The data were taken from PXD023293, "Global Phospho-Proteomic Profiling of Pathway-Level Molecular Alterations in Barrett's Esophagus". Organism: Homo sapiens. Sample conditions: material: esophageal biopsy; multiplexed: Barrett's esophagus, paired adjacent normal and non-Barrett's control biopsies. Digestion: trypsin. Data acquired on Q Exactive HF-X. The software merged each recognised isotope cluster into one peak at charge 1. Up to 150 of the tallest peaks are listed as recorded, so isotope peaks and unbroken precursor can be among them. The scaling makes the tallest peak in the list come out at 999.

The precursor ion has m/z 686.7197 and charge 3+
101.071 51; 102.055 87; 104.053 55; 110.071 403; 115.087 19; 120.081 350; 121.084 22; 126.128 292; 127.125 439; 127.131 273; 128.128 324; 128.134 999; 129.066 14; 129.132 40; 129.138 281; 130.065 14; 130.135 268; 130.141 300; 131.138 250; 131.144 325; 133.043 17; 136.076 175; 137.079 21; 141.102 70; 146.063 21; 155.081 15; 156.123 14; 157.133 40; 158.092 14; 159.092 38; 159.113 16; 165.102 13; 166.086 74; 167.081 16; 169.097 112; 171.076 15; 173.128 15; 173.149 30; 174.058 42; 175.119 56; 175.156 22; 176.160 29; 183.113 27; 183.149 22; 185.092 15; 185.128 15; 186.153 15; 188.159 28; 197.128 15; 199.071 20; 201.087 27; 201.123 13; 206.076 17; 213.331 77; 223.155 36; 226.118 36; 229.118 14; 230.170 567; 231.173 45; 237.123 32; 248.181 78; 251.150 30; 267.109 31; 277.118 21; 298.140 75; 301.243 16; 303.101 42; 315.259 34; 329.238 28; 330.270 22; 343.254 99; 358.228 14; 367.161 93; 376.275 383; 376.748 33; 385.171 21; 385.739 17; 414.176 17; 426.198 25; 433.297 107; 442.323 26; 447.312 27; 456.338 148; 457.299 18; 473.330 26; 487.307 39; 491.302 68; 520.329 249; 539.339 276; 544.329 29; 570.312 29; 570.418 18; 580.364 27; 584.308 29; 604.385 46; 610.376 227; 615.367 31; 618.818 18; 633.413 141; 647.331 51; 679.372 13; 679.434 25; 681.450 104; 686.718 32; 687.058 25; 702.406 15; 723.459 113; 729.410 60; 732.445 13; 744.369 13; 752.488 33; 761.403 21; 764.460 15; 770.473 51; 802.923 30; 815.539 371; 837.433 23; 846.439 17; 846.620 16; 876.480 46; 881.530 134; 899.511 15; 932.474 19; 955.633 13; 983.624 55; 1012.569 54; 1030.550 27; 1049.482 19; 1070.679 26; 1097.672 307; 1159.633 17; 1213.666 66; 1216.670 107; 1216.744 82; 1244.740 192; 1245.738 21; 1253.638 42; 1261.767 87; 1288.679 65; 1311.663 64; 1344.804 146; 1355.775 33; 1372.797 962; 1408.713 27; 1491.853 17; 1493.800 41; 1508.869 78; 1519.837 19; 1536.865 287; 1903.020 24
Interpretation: (tmt)-LLPQAEMFEHLSGK(tmt)
Probability: 0.99
Modifications: a TMT 6/10/11-plex tag on the N-terminus and a TMT 6/10/11-plex tag on K14 | Elemental formula: C88[13C]8H154N20[15N]2O25S | Theoretical neutral mass: 2057.1385 Da | Explained intensity: 53% | Bond coverage: 12 of 13 | Protein: Microtubule-actin cross-linking factor 1, isoforms 1/2/3/4/5 (MACF1, Q9UPN3) | Location: 4219-4232 | Neutral mass: 2057.137 Da | Residues the ladder does not order: P3-Q4
Fragment annotation: 101.071 imm Q; 102.055 imm E; 104.053 imm M; 110.071 imm H; 120.081 imm F; 121.084 imm F isotope; 126.128 reporter; 127.125 reporter; 127.131 reporter; 128.128 reporter; 128.134 reporter; 129.132 reporter; 129.138 reporter; 130.135 reporter; 130.141 reporter; 131.138 reporter; 131.144 reporter; 230.170 intact tag; 231.173 intact tag isotope; 315.259 a1; 343.254 b1; 376.275 y1; 385.739 y5 2+; 414.176 FEH internal; 426.198 PQAE internal; 433.297 y2; 456.338 b2; 520.329 y3; 633.413 y4; 681.450 b4; 686.718 precursor 3+; 687.058 precursor 3+ isotope; 752.488 b5; 761.403 b11-NH3 2+; 770.473 y5; 881.530 b6; 899.511 y6; 1012.569 b7; 1159.633 b8; 1288.679 b9; 1408.713 b10-NH3